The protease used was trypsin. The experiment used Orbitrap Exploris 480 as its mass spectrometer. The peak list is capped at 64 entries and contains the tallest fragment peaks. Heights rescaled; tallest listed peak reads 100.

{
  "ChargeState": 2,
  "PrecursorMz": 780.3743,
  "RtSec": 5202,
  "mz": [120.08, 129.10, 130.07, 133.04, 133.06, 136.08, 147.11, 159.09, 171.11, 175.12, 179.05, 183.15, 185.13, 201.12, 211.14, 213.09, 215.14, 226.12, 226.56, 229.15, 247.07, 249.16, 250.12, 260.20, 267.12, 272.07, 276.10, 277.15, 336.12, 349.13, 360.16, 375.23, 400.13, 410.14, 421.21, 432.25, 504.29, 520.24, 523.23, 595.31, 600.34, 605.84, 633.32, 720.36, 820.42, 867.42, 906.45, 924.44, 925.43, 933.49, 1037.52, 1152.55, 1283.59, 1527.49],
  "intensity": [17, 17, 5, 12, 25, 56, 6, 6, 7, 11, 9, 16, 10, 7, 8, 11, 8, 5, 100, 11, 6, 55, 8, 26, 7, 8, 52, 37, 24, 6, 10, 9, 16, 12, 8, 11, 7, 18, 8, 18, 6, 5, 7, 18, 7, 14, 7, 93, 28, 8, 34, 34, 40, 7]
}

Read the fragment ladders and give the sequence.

The precursor, m/z 780.3743 with charge state 2+, has neutral mass 1558.734 Da.

y series (read from the C-terminus; start 19.018, water plus a proton):
y1 175.12: +156.10 = R
y3 375.23: +200.11 = a gap consistent with L/I + S, or T + V
y4 504.29: +129.06 = E
y5 633.32: +129.03 = E
y6 720.36: +87.04 = S
y7 867.42: +147.06 = F
y8 924.44: +57.02 = G
y9 1037.52: +113.08 = L/I
y10 1152.55: +115.03 = D
y11 1283.59: +131.04 = M
Subtract the last y ion from the whole peptide (MH+): 276.15 = a gap consistent with L/I + Y

b series, reading in from the N-terminus, initial value a proton (1.007):
b2 277.15: +276.14 = a gap consistent with L/I + Y
b4 523.23: +246.08 = a gap consistent with D + M

These steps get as far as {276.14}MDLGFSEE{200.11}R, leaving the gaps open. L stands for leucine or isoleucine, which have the same mass.

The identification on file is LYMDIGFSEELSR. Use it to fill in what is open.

276.14 = LY (calculated 276.147)
200.11 = LS (calculated 200.116)
Peptide mass: 1558.734 Da (calculated).

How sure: 99%
Fragment ions: y1 +R = 175.12; y3 +LS = 375.23; y4 +E = 504.29; y5 +E = 633.32; y6 +S = 720.36; y7 +F = 867.42; y8 +G = 924.44; y9 +I = 1037.52; y10 +D = 1152.55; y11 +M = 1283.59; b2 +LY = 277.15; b4 +MD = 523.23; y8-H2O = 906.45; a2 = 249.16; IG internal = 171.11; LS internal = 201.12; MD internal = 247.07; MDI internal = 360.16; YMD internal = 410.14; imm F = 120.08; imm Y = 136.08